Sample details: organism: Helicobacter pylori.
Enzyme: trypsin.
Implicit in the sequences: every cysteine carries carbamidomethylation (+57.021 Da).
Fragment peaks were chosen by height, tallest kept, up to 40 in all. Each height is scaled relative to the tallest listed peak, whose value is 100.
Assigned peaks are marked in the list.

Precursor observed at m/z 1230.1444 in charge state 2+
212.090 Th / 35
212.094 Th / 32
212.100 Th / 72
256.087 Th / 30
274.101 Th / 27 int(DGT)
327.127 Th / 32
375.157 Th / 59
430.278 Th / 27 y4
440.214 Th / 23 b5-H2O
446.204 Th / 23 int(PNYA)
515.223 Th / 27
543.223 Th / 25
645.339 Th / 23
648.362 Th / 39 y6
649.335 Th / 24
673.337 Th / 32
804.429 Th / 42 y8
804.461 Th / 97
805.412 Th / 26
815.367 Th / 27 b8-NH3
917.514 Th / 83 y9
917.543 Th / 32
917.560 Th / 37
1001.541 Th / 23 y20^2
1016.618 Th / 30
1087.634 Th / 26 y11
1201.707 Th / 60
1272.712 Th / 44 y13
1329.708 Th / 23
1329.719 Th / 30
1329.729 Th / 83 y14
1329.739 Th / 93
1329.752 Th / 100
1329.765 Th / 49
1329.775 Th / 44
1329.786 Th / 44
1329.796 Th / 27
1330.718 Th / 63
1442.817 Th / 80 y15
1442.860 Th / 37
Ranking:
#1 ALDGTPNYANLGANAVLGVSMALAR, probable
Precursor error: +4.2 ppm; Bond coverage: 9 of 24; From protein: Enolase (eno, P48285); Residues: 96-120; Species: Helicobacter pylori; Measured neutral mass: 2458.274 Da